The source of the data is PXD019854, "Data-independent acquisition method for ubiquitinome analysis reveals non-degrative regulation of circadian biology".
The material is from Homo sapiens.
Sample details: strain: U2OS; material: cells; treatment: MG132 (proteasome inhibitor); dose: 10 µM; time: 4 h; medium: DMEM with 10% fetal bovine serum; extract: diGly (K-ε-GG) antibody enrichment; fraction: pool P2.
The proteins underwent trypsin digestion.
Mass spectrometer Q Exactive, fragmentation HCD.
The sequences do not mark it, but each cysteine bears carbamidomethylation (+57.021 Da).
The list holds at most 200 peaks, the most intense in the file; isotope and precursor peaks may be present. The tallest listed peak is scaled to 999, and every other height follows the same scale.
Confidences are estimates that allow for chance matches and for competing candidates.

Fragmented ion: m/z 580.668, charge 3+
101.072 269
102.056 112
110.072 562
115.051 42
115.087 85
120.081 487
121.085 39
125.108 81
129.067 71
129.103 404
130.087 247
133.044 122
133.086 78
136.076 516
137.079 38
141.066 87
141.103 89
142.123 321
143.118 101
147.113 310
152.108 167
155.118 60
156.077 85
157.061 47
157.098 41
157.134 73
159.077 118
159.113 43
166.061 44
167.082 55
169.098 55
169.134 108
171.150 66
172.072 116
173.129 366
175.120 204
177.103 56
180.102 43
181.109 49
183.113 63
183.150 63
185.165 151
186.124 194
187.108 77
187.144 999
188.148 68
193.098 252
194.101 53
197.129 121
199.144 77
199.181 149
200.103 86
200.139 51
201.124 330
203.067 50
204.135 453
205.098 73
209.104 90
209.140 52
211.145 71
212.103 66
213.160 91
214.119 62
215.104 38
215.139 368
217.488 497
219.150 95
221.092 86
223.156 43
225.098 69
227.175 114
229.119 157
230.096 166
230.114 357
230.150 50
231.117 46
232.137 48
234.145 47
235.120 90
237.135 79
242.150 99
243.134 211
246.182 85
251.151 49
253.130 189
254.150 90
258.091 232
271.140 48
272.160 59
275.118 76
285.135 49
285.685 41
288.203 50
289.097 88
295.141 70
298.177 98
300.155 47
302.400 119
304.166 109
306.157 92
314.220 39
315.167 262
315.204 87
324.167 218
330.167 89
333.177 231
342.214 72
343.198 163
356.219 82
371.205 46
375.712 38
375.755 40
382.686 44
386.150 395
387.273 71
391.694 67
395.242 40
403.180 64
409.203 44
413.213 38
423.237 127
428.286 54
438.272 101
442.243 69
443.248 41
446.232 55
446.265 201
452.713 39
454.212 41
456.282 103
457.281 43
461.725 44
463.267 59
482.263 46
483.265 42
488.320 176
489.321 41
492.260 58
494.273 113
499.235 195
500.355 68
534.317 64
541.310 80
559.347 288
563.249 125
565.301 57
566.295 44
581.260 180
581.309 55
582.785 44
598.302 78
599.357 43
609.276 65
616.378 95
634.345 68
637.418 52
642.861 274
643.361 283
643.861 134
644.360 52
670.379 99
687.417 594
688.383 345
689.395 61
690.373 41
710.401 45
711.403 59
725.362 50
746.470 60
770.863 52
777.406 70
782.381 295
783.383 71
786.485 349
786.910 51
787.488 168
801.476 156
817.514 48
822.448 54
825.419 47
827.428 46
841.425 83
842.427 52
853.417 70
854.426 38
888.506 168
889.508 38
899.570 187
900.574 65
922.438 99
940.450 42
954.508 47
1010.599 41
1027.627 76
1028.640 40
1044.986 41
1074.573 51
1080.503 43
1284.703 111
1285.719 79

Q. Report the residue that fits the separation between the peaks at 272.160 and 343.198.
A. Gap 71.038: alanine (A), residue mass 71.037.

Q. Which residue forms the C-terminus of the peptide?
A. Lysine (K).

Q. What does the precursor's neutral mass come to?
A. By the relation M = (m/z − 1.00728) × 3, M is 1738.982 Da.

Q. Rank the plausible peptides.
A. LTGALPCQLVAQK[GG]VK 99%

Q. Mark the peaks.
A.
Imm-Q: 101.072
y1-H2O: 129.103
y1-NH3: 130.087
Imm-C(cam): 133.044
y1: 147.113
a2: 187.144
a2 iso1: 188.148
b2-H2O: 197.129
TGA-H2O internal: 212.103
b2: 215.139
TGA internal: 230.114
TGA internal iso1: 231.117
GAL internal: 242.150
y2: 246.182
b3-H2O: 254.150
b3: 272.160
a4: 315.204
b4: 343.198
PCQ internal: 386.150
a5: 428.286
b5-H2O: 438.272
AQK[GG] internal: 442.243
AQK[GG] internal iso1: 443.248
b5: 456.282
b5 iso1: 457.281
y3: 488.320
y3 iso1: 489.321
LPCQ internal: 499.235
VAQK[GG] internal: 541.310
PCQLV internal: 598.302
y4-NH3: 599.357
y4: 616.378
y10-NH3++: 634.345
y10++: 642.861
y10++ iso1: 643.361
y10++ iso2: 643.861
y10++ iso3: 644.360
y5: 687.417
y6: 786.485
y6 iso1: 787.488
b8: 841.425
b8 iso1: 842.427
y7: 899.570
y7 iso1: 900.574
b9: 954.508
y8-NH3: 1010.599
y8: 1027.627
y8 iso1: 1028.640
y10: 1284.703
Likely co-fragmented peptide: VSHVSTGGGASLELLEGK (3+), giving b2 187.108, y2 204.135, b3 324.167, y3 333.177, b4 423.237, y4 446.265, y5 559.347, b8 725.362, b9 782.381, y7 801.476, b10 853.417, y8 888.506, b11 940.450